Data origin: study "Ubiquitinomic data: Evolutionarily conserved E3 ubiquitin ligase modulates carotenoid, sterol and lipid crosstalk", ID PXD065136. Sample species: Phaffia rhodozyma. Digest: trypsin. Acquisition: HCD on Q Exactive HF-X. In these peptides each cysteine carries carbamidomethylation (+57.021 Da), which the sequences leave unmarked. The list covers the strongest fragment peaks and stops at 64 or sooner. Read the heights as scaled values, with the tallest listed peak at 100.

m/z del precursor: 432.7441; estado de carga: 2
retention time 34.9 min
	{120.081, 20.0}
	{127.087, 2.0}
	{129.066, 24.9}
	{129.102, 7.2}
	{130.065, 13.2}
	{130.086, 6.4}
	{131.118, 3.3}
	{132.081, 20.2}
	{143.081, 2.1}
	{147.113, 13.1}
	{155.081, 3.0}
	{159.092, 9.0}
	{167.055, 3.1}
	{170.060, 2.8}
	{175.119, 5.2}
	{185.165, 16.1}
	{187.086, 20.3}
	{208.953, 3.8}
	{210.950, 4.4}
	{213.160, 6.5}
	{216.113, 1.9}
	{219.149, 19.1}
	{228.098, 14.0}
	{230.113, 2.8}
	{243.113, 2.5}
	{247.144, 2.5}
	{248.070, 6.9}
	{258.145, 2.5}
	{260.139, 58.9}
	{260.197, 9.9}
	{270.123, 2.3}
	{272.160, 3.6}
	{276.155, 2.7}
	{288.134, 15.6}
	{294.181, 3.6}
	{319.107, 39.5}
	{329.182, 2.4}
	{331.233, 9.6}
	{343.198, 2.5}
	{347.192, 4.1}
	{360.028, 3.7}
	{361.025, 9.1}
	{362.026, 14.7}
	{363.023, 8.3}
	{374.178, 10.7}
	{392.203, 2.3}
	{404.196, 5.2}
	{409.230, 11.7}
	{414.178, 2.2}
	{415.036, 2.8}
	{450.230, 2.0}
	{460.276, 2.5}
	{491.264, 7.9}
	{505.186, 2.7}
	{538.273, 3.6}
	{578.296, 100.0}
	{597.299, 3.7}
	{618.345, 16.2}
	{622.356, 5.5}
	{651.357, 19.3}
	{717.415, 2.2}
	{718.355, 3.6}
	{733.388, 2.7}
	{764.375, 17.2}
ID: FVSALAEK
Probability: 90%
Modified residues: none
Monoisotopic mass: 863.4753 Da
Precursor mass error: -1.9 ppm
Bonds covered: 6 of 7
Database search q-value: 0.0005
Protein match: 60s ribosomal protein l28 (A0A0F7SY71)
Position in protein: 128-135
Order taken from the database: S3-A4
Annotated peaks: 120.081 [immonium F]; 129.102 [y1-H2O]; 130.086 [y1-NH3]; 147.113 [y1]; 219.149 [a2]; 247.144 [b2]; 258.145 [y2-H2O]; 276.155 [y2]; 329.182 [y3-H2O]; 347.192 [y3]; 460.276 [y4]; 618.345 [y6]; 717.415 [y7]
Apparently also in the isolation window: TWSCAIK (2+, m/z 433.22): 260.197 [y2]; 288.134 [b2]; 331.233 [y3]; 491.264 [y4]; 578.296 [y5]; 764.375 [y6]